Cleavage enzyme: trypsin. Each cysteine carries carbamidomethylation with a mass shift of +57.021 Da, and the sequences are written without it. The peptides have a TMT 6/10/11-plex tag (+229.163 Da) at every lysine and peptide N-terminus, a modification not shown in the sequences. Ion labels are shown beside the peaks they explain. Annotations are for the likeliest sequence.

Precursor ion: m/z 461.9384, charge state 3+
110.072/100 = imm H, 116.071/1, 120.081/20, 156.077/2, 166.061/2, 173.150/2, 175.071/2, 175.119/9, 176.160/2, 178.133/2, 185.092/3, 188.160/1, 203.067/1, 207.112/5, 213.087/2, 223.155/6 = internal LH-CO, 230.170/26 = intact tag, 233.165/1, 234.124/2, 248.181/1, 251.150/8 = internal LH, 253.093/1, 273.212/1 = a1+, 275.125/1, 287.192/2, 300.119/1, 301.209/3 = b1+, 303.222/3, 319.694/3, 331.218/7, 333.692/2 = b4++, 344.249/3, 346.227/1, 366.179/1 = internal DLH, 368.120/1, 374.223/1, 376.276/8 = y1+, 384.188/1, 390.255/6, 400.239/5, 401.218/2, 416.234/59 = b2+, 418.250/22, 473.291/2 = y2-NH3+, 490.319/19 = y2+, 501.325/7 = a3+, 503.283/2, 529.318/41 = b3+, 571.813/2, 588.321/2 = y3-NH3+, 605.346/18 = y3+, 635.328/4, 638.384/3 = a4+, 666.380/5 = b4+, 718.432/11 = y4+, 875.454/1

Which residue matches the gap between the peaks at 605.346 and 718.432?
Spacing 113.086 -> leucine or isoleucine (L/I), residue mass 113.084.

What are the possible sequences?
ADLHLDNK
Conf.: secure
Runners-up: none in contention

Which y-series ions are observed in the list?
y1, y2, y3 and y4.

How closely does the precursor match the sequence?
The expected m/z is 461.9381, making the error +0.7 ppm.